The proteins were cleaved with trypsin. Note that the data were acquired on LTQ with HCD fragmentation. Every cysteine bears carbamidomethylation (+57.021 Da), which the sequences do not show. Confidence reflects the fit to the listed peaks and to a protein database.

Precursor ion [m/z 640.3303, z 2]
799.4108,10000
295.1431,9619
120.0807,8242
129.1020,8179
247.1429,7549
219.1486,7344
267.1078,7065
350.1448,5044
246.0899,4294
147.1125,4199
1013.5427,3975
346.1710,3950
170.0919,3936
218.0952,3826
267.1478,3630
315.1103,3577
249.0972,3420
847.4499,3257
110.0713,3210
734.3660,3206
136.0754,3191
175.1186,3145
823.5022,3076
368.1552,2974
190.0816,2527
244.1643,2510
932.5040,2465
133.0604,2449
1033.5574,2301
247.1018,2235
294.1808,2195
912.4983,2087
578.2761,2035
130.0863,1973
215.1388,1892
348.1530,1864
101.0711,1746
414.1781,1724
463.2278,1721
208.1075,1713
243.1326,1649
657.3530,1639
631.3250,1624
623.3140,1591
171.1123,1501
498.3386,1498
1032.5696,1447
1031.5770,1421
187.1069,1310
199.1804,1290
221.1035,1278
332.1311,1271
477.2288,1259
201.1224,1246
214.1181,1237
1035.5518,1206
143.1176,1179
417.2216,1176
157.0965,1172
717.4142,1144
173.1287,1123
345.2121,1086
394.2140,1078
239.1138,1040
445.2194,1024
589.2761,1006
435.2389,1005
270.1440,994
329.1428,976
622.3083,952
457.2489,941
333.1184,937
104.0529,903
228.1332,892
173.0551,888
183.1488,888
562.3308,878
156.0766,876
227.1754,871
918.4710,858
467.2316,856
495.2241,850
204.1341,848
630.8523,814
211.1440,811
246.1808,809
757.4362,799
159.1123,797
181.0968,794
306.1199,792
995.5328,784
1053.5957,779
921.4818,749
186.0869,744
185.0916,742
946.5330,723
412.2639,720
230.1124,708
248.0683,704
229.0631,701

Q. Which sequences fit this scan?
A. EHTLPIMGPER, almost certain

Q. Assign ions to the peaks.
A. {"175.1186": "y(1)", "589.2761": "y(5)", "295.1431": "y(5)^2", "799.4108": "y(7)", "912.4983": "y(8)", "1013.5427": "y(9)", "267.1078": "b(2)", "368.1552": "b(3)", "995.5328": "y(9)-H2O", "249.0972": "b(2)-H2O", "350.1448": "b(3)-H2O", "463.2278": "b(4)-H2O", "239.1138": "a(2)", "631.3250": "prec-H2O^2", "104.0529": "imm M", "110.0713": "imm H"}

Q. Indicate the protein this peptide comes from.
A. Inositol hexakisphosphate and diphosphoinositol-pentakisphosphate kinase VIP1 (VIP1, F4J8C6), residues 974 to 984 (not unique: other genes encoding it, 8).

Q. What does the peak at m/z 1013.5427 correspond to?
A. The signal at m/z 1013.5427 is annotated y(9): the last 9 residues (TLPIMGPER), charge 1+.

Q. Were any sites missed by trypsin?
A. It has none.

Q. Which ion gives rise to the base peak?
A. The signal at m/z 799.4108 corresponds to y(7), namely the last 7 residues (PIMGPER), charge 1+.